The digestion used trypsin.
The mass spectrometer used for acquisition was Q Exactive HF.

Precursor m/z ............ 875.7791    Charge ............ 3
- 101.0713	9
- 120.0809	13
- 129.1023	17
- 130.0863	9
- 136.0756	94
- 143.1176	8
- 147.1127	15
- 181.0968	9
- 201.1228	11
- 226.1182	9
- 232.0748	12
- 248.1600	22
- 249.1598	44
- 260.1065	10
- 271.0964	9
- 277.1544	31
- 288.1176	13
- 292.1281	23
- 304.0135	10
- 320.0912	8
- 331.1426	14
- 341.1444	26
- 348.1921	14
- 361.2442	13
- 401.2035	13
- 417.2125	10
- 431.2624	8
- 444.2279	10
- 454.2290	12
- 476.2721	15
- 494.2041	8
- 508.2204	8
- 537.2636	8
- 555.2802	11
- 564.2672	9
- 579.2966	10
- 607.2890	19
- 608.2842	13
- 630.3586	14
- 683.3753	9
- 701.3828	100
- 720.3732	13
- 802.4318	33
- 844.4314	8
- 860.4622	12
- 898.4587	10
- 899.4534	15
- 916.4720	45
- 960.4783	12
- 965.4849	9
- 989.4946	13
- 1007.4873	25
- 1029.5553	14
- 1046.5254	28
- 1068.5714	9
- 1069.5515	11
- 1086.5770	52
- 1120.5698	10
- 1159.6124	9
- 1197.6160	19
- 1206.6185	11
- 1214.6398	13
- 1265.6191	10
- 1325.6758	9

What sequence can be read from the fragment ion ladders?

The precursor ion at m/z 875.7791 carries charge 3+, so its neutral mass is 2624.315 Da.

y series, read from the C-terminus, starting from water plus a proton (19.018):
y1 147.1127: +128.0949 = K
y2 248.1600: +101.0473 = T
y3 361.2442: +113.0842 = L/I
y4 476.2721: +115.0279 = D
y6 701.3828: +225.1107 = perhaps P + Q (order unknown)
y7 802.4318: +101.0490 = T
y8 916.4720: +114.0402 = N
y9 1029.5553: +113.0833 = L/I
y10 1086.5770: +57.0217 = G
y11 1214.6398: +128.0628 = Q
The gap from the last y ion to the whole peptide (MH+) is 1410.68, which corresponds to an unassigned stretch

b series, N-terminal end first, starting from the mass of a proton (1.007):
b2 277.1544: +276.1471 = perhaps L/I + Y (order unknown)
b3 348.1921: +71.0377 = A
b4 508.2204: +160.0283 = C(+57.02)
b5 607.2890: +99.0686 = V
b6 720.3732: +113.0842 = L/I
b 1007.4873: +287.1141 = perhaps T + W (order unknown)
b 1120.5698: +113.0825 = L/I

The complement of y 1214.6398 lies 291.12 from b 1120.5698: perhaps Q + Y (order unknown)

Combined: <276.1471>AC(cam)VL<287.1141>L<291.12>QGLNT<225.1107>DLTK. These steps give only the mass of each gap. L = Leu or Ile.

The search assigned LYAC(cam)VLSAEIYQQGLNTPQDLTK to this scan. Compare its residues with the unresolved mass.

276.1471 = LY (calculated 276.147)
287.1141 = SAE (calculated 287.112)
291.12 = YQ (calculated 291.122)
225.1107 = PQ (calculated 225.111)
Whole peptide: calculated 2624.316 Da, measured 2624.315.

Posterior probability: 0.99
Peak annotations: 147.1127 [y1], 248.1600 [y2], 361.2442 [y3], 476.2721 [y4], 701.3828 [y6], 802.4318 [y7], 916.4720 [y8], 1029.5553 [y9], 1086.5770 [y10], 1214.6398 [y11], 277.1544 [b2], 348.1921 [b3], 508.2204 [b4], 607.2890 [b5], 720.3732 [b6], 1007.4873 [b9], 1120.5698 [b10], 129.1023 [y1-H2O], 130.0863 [y1-NH3], 683.3753 [y6-H2O], 898.4587 [y8-H2O], 899.4534 [y8-NH3], 1068.5714 [y10-H2O], 1069.5515 [y10-NH3], 1197.6160 [y11-NH3], 1325.6758 [y12-NH3], 1265.6191 [b11-H2O], 249.1598 [a2], 579.2966 [a5], 201.1228 [LS internal], 226.1182 [PQ internal], 232.0748 [AC(cam) internal], 260.1065 [C(cam)V internal], 288.1176 [SAE internal], 292.1281 [YQ internal], 331.1426 [AC(cam)V internal], 341.1444 [PQD internal], 401.2035 [LSAE internal], 444.2279 [AC(cam)VL internal], 454.2290 [PQDL internal], 494.2041 [YAC(cam)V internal], 555.2802 [PQDLT internal], 101.0713 [immonium Q], 136.0756 [immonium Y]